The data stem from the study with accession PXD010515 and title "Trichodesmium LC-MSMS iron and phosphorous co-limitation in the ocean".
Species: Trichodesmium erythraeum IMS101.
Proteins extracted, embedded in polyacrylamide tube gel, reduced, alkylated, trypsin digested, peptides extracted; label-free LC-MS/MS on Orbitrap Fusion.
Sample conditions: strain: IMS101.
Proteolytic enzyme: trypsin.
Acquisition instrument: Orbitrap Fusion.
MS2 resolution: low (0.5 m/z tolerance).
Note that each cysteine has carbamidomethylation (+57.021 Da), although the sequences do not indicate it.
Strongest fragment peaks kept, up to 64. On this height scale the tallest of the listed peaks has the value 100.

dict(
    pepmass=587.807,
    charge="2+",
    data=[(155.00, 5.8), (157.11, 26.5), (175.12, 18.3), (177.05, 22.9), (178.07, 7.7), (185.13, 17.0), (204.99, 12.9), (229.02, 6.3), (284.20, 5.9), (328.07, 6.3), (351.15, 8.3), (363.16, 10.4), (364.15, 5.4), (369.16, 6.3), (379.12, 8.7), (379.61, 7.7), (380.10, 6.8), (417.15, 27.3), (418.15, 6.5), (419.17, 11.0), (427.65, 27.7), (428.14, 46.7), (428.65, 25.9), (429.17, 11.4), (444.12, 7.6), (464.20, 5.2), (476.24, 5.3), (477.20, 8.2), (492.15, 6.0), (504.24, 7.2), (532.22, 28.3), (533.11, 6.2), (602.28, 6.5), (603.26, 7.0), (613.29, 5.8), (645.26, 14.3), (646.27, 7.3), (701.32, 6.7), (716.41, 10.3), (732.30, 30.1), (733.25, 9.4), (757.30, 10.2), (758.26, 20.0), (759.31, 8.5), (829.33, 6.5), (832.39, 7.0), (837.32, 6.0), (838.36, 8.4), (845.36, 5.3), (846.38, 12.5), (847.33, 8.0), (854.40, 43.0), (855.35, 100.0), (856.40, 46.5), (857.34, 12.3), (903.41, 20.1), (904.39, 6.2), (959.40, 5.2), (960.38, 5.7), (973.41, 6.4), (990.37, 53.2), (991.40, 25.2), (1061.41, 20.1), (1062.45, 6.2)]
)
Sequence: LASGNSLDLER
Reliability: very high
Chemical formula: C48H83N15O19; Monoisotopic mass: 1173.5990 Da; Share of listed intensity explained: 45%; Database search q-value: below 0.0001; Protein: Asparaginase (Tery_4641, Q10VW2); Organism: Trichodesmium erythraeum; Precursor neutral mass: 1173.599 Da; Order not fixed by the main ion series: L9-E10
Marked peaks:
- 157.11: a2 or y1-H2O
- 175.12: y1
- 185.13: b2
- 417.15: y3
- 418.15: y3+i
- 532.22: y4
- 533.11: y4+i
- 645.26: y5
- 646.27: y5+i
- 732.30: y6
- 733.25: y6+i
- 758.26: b8
- 759.31: b8+i
- 829.33: y7-NH3
- 846.38: y7
- 847.33: y7+i
- 854.40: b9-NH3
- 903.41: y8
- 904.39: y8+i
- 973.41: y9-NH3
- 990.37: y9
- 991.40: y9+i
- 1061.41: y10
- 1062.45: y10+i